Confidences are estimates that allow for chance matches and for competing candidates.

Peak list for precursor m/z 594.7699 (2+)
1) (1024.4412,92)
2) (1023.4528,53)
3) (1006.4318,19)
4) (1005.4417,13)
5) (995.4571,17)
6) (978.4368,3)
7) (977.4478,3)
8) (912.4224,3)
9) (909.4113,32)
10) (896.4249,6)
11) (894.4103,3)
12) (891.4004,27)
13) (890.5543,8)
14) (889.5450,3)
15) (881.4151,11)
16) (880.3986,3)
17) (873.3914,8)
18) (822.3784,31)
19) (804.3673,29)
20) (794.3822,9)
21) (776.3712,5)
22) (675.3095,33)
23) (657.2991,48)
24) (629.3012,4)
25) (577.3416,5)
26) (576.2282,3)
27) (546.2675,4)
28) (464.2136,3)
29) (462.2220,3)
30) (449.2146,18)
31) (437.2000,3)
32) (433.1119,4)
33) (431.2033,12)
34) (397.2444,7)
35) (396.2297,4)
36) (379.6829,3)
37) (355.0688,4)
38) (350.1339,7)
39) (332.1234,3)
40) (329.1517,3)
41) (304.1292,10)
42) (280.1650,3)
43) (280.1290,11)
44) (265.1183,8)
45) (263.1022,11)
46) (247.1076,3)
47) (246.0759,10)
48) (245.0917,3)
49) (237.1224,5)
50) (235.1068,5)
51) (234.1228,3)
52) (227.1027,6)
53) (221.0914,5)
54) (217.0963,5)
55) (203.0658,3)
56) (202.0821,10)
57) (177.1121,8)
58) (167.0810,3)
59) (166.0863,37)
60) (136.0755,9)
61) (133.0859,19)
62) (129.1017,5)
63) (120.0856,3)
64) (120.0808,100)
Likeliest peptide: EYRPEFSNF
Certainty: confident
Molecular formula: C55H73N13O17 | Theoretical neutral mass: 1187.5247 Da | Error: +0.4 ppm | Explained intensity: 69% | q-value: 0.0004 | Protein match: Protein mono-ADP-ribosyltransferase PARP4 (PARP4, Q9UKK3) | Position in protein: 584-592 | Organism: Homo sapiens | Precursor neutral mass: 1187.525 Da | Order not fixed by the main ion series: E1-Y2
Ions assigned:
Imm-F: 120.0808
b8: 1023.4528
b5-H2O: 657.2991
y1: 166.0863
b5: 675.3095
b7: 909.4113
b6: 822.3784
b6-H2O: 804.3673
b7-H2O: 891.4004
b8-NH3: 1006.4318
b3: 449.2146
a8: 995.4571
b8-H2O: 1005.4417
b3-H2O: 431.2033
y2-NH3: 263.1022
y2: 280.1290
a7: 881.4151
internal-SN: 202.0821
Imm-Y: 136.0755
a6: 794.3822
a2: 265.1183
y3-NH3: 350.1339
internal-PE: 227.1027
y7: 896.4249
internal-FS: 235.1068
internal-FS-H2O: 217.0963
b4: 546.2675
b5-H2O²⁺: 329.1517

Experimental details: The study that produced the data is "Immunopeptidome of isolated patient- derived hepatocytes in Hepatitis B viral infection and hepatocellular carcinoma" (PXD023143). Sample from Homo sapiens. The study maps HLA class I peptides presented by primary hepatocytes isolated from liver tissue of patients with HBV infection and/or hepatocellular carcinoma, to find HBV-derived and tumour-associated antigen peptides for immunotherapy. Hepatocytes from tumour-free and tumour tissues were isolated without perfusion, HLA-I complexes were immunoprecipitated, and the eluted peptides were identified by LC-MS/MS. Conditions of this sample: extract: HLA-I bound peptides (immunoprecipitation). Proteolytic digestion was not part of the sample preparation. These are HCD spectra acquired on Orbitrap Fusion Lumos.